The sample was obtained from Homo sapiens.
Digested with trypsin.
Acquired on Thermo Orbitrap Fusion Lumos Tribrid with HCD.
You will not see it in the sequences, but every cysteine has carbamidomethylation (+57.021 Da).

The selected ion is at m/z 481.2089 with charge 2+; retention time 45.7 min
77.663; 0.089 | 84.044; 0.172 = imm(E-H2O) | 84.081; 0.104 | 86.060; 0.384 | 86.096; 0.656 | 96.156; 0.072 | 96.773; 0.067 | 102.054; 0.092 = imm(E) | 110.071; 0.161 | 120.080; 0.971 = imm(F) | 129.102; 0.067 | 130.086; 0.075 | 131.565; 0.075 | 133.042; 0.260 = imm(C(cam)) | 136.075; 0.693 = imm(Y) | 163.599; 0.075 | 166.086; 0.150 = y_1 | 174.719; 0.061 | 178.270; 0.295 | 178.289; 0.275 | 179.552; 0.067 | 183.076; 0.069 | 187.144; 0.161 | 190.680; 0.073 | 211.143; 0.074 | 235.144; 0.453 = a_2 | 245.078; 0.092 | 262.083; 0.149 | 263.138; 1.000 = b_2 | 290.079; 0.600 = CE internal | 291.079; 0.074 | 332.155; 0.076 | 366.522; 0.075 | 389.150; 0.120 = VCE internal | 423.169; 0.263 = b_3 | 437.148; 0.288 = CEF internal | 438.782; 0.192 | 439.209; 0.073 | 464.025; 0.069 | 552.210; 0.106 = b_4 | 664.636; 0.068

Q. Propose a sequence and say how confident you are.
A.
  YVCEFPF 0.85

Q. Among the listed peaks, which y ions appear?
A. y1.

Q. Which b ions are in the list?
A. b2, b3 and b4.